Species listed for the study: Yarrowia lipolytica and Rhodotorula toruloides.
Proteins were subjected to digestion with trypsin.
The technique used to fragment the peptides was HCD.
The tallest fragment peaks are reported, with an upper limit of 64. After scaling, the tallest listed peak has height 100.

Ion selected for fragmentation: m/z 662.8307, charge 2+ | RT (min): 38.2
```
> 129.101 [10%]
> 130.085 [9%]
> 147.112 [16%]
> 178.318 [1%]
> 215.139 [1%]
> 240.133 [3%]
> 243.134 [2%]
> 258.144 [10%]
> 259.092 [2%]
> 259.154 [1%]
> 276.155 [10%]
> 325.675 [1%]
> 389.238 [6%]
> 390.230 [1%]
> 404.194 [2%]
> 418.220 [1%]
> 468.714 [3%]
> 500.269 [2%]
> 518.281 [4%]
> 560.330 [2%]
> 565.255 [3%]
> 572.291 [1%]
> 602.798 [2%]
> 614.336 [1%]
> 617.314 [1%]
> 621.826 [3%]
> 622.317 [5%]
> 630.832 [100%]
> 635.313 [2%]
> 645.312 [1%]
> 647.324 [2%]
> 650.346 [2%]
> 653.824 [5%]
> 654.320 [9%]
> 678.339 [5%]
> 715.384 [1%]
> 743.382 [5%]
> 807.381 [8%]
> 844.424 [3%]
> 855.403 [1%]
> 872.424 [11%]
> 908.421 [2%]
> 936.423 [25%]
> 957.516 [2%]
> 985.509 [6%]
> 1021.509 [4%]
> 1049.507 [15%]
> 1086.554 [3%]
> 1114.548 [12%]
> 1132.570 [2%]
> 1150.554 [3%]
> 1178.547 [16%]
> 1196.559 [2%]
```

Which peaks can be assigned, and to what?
[(129.101, "y1-18"), (130.085, "y1-17"), (147.112, "y1"), (215.139, "internal IE-28"), (243.134, "internal IE"), (258.144, "y2-18"), (259.092, "internal EE"), (276.155, "y2"), (389.238, "y3"), (404.194, "b6^2"), (418.220, "b3"), (468.714, "b7^2"), (500.269, "y4-18"), (518.281, "y4"), (565.255, "b4"), (614.336, "b5-64"), (630.832, "precursor-64^2"), (647.324, "y5"), (650.346, "a5"), (653.824, "precursor-18^2"), (654.320, "precursor-17^2"), (678.339, "b5"), (743.382, "y6-17"), (807.381, "b6"), (872.424, "b7-64"), (936.423, "b7"), (985.509, "b8-64"), (1021.509, "a8"), (1049.507, "b8"), (1114.548, "b9-64"), (1150.554, "a9"), (1178.547, "b9")]

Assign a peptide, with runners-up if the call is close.
RFNM(ox)IEELEK 99%

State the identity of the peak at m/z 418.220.
m/z: 418.220 | Ion: b3 | Description: the first 3 residues (RFN), charge 1+

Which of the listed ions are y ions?
y1, y2, y3, y4 and y5.

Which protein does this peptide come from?
Lysine--tRNA ligase (RHTO0S_06e00870g, A0A061B118, Rhodotorula toruloides), residues 447 to 456 (shared; other genes: 3).